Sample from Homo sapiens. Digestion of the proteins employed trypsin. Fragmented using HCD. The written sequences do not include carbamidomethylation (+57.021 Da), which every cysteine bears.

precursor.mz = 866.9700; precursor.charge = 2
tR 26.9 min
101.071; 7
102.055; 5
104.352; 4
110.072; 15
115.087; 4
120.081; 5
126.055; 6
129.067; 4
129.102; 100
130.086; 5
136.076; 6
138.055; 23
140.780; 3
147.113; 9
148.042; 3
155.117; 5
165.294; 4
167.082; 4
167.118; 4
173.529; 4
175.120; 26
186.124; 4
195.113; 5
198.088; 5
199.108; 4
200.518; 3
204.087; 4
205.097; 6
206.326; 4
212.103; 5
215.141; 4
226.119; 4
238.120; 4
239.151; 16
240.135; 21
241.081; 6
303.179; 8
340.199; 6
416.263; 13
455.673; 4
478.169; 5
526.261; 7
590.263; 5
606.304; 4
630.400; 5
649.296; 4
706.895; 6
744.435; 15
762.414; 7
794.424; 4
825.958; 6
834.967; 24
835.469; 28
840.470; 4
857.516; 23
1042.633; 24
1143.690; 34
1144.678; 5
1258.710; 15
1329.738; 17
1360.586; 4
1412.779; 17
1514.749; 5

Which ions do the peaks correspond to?
Imm-Q	101.071
y1	175.120
b2-H2O	239.151
b2-NH3	240.135
y2	303.179
b3-CH4SO	340.199
y3	416.263
b5-CH4SO	526.261
b5	590.263
y5	630.400
b13-H2O++	706.895
y6	744.435
y14-NH3++	794.424
y7	857.516
y9	1042.633
y10	1143.690
y11	1258.710
y12	1329.738
b13-H2O	1412.779

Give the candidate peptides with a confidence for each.
KQM[Oxidation]ADTGKLNTLLQR (near certain, 99%)